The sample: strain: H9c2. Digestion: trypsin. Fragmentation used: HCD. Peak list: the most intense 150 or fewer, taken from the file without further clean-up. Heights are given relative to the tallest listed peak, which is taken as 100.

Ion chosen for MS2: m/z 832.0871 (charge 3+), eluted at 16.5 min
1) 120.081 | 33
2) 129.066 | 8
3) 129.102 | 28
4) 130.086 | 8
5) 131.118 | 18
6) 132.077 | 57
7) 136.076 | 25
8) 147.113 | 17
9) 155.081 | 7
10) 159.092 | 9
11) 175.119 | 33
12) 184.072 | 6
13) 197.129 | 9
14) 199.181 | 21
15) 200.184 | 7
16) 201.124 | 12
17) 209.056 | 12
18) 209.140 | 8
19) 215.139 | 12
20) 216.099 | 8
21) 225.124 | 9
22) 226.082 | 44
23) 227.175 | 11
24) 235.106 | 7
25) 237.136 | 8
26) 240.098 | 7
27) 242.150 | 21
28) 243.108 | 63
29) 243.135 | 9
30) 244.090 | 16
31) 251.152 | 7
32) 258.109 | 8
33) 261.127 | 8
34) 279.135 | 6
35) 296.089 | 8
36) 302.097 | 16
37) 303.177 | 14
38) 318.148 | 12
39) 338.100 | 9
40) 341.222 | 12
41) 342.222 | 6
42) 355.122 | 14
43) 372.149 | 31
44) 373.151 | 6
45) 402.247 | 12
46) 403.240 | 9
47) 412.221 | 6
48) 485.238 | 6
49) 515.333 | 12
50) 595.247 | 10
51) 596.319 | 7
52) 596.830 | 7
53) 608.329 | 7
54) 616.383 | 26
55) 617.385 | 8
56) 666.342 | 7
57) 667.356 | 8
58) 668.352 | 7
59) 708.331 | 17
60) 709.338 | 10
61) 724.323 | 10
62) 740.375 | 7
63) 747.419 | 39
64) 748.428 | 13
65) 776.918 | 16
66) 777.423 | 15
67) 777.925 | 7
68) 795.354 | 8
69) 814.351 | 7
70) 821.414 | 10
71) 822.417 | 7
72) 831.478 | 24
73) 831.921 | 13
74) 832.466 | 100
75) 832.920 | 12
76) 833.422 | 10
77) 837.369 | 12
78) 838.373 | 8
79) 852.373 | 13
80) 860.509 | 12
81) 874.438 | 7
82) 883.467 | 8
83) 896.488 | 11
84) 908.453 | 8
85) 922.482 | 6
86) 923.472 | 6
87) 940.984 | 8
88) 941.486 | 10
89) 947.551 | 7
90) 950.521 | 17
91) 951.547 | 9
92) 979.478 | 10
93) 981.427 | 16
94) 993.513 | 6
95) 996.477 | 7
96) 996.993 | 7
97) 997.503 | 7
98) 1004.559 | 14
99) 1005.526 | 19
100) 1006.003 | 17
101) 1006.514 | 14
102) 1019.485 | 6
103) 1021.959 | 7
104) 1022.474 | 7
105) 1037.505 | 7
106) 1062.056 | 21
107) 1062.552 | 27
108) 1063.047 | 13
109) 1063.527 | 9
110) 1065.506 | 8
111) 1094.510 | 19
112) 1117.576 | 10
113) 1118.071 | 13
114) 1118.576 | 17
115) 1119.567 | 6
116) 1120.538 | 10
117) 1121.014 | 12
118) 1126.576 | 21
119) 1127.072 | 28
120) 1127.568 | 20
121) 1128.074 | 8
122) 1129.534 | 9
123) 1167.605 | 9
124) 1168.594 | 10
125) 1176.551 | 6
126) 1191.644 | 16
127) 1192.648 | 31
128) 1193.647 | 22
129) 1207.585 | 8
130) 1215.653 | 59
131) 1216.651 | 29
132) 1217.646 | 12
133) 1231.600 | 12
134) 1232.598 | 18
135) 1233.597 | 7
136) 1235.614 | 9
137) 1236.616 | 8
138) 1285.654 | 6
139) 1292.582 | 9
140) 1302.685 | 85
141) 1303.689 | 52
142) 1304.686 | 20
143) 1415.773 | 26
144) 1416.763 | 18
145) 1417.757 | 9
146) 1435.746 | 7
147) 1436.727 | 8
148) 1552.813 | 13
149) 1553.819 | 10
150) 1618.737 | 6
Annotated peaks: [(175.12, "y(1) +R"), (303.18, "y(3) +GA"), (402.25, "y(4) +V"), (515.33, "y(5) +I"), (616.38, "y(6) +T"), (747.42, "y(7) +M"), (860.51, "y(8) +I"), (947.55, "y(9) +S"), (1004.56, "y(10) +G"), (1215.65, "y(12) +PN"), (608.33, "y(12)^2"), (1302.69, "y(13) +S"), (1415.77, "y(14) +I"), (1552.81, "y(15) +H"), (776.92, "y(15)^2"), (883.47, "y(17)^2 +NV"), (940.98, "y(18)^2 +D"), (1005.53, "y(19)^2 +E"), (1062.06, "y(20)^2 +L"), (1126.58, "y(21)^2 +E"), (243.11, "b(2) +NQ"), (372.15, "b(3) +E"), (485.24, "b(4) +L"), (1285.65, "y(13)-NH3"), (996.99, "y(19)-NH3^2"), (1117.58, "y(21)-H2O^2"), (226.08, "b(2)-NH3"), (355.12, "b(3)-NH3"), (129.07, "int(GA)"), (197.13, "int(TI-H2O)"), (201.12, "int(IS)"), (209.14, "int(VH-CO)"), (215.14, "int(TI)"), (225.12, "int(EL-H2O)"), (237.14, "int(VH)"), (240.10, "int(QE-H2O)"), (243.14, "int(EL)"), (251.15, "int(HI)"), (258.11, "int(QE)"), (341.22, "int(IVGA)"), (412.22, "int(ISPN)"), (342.22, "int(IVGA) isotope"), (373.15, "b(3) isotope"), (617.39, "y(6) isotope"), (748.43, "y(7) isotope"), (777.42, "y(15)^2 isotope"), (777.93, "y(15)^2 2nd isotope"), (941.49, "y(18)^2 isotope"), (997.50, "y(19)-NH3^2 isotope"), (1062.55, "y(20)^2 isotope"), (1063.05, "y(20)^2 2nd isotope"), (1118.07, "y(21)-H2O^2 isotope"), (1118.58, "y(21)-H2O^2 2nd isotope"), (1127.07, "y(21)^2 isotope"), (1127.57, "y(21)^2 2nd isotope"), (1128.07, "y(21)^2 3rd isotope"), (1216.65, "y(12) isotope"), (1217.65, "y(12) 2nd isotope"), (1303.69, "y(13) isotope"), (1304.69, "y(13) 2nd isotope"), (1553.82, "y(15) isotope")]
Proposed peptides:
1) NQELEDNVHISPNGSIMTIVGAR (99%)
Formula: C104H172N32O37S | Monoisotopic mass: 2493.2282 Da | Backbone bonds with an ion: 18 of 22 | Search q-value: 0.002 | Neutral mass: 2493.239 Da